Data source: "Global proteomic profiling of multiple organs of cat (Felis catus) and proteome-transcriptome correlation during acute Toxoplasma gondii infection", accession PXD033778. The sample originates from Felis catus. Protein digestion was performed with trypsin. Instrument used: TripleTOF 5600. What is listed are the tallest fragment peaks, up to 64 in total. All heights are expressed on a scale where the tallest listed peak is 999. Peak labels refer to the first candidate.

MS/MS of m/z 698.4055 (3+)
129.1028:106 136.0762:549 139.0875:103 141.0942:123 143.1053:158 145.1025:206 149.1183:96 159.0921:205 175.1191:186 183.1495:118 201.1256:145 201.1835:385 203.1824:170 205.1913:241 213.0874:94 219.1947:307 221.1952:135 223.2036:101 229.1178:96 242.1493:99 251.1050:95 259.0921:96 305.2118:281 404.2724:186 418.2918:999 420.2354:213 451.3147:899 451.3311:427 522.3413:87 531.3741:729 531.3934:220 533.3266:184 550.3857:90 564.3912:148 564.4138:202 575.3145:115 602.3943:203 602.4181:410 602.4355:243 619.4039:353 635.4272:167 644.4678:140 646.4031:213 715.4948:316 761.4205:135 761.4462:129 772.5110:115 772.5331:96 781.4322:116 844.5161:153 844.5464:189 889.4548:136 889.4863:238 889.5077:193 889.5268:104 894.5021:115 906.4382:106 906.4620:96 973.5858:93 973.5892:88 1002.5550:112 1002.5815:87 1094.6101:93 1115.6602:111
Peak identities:
* 451.3147 = y1
* 619.4039 = y3
* 420.2354 = b1
* 533.3266 = b2
* 646.4031 = b3
* 761.4205 = b4
* 889.4863 = b5
* 1002.5815 = b6
* 1115.6602 = b7
* 305.2118 = whole tag
Rank 1: (itraq8)-DLLDQILMLDPAK(itraq8) (very high)
Modified residues: an iTRAQ 8-plex tag on the N-terminus and an iTRAQ 8-plex tag on K13
Matched intensity: 21%
Bonds covered: 9 of 12
Source protein: Serine/threonine-protein kinase PRP4 homolog (PPIG, A0ABI8A5A9)
Position in protein: 1072-1084